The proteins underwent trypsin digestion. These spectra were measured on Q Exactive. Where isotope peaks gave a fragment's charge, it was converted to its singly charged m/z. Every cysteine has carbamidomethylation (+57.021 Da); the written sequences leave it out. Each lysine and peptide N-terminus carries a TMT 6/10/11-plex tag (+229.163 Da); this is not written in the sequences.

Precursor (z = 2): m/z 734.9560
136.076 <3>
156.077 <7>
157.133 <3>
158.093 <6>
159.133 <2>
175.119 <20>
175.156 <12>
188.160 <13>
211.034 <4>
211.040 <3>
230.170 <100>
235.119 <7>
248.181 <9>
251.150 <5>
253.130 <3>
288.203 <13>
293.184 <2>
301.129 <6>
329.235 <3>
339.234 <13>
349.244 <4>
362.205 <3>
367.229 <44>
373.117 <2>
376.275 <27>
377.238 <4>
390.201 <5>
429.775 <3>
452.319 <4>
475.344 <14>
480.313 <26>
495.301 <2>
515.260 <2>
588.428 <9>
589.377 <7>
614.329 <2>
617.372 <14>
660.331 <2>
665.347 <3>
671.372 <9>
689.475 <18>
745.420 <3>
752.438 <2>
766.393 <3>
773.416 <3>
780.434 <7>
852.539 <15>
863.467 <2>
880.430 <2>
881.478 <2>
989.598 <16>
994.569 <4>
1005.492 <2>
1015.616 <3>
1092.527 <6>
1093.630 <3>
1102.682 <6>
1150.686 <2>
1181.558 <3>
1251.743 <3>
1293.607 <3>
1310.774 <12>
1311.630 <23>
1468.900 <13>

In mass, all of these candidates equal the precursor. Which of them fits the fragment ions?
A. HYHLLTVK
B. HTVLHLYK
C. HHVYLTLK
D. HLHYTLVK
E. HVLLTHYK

(D)

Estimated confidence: near certain
Peak assignments: 376.275 = y1 +K, 475.344 = y2 +V, 588.428 = y3 +L, 689.475 = y4 +T, 852.539 = y5 +Y, 989.598 = y6 +H, 495.301 = y6^2+, 1102.682 = y7 +L, 367.229 = b1 +H, 480.313 = b2 +L, 617.372 = b3 +H, 780.434 = b4 +Y, 881.478 = b5 +T, 994.569 = b6 +L, 1093.630 = b7 +V, 863.467 = b5-H2O, 339.234 = a1, 452.319 = a2, 589.377 = a3, 752.438 = a4, 1468.900 = precursor, 251.150 = internal-LH, 301.129 = internal-HY, 515.260 = internal-LHYT, 136.076 = Imm-Y, 230.170 = whole tag